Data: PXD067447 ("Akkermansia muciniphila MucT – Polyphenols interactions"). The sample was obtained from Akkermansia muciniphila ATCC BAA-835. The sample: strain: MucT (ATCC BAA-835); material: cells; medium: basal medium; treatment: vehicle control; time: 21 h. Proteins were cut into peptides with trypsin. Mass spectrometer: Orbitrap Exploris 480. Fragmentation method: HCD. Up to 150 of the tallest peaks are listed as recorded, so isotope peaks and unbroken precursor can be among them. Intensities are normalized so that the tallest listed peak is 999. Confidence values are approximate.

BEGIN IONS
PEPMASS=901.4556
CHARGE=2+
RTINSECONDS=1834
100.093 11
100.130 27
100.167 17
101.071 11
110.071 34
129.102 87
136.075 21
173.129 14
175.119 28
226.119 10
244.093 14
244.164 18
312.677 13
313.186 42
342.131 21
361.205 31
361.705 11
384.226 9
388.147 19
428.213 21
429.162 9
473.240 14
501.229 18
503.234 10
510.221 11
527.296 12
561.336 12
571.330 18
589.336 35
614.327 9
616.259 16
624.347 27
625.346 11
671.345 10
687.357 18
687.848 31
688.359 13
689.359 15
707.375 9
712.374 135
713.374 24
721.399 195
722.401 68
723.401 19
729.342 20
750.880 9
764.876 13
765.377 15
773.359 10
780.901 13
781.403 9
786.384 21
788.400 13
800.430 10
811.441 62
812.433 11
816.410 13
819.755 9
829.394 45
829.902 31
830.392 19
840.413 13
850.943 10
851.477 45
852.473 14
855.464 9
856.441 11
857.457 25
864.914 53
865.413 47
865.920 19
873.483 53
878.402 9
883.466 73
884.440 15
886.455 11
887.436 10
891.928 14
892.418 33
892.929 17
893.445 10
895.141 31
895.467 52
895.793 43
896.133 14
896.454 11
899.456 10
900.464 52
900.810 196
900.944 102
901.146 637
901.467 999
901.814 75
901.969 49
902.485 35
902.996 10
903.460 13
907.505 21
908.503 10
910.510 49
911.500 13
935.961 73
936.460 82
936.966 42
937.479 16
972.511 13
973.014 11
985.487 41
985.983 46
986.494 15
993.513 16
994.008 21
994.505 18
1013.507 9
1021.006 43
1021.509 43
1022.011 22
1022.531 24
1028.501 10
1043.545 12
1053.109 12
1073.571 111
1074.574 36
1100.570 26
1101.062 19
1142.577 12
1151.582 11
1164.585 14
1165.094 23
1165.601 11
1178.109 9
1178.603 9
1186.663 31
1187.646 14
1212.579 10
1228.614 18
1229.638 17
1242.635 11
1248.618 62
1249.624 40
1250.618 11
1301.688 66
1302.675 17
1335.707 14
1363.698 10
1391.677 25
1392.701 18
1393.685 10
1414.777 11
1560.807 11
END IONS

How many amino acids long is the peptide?
The peptide has 18 residues.

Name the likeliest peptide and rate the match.
  GSDQIDIYVVPAASGPGR [99%]

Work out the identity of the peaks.
101.07 (imm Q), 136.08 (imm Y), 175.12 (y1), 388.15 (b4), 473.24 (y5), 501.23 (b5), 616.26 (b6), 712.37 (y8), 713.37 (y8 isotope), 729.34 (b7), 811.44 (y9), 892.42 (b8), 910.51 (y10), 1073.57 (y11), 1074.57 (y11 isotope), 1186.66 (y12), 1301.69 (y13), 1414.78 (y14)

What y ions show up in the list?
y1, y5, y8, y9, y10, y11, y12, y13 and y14.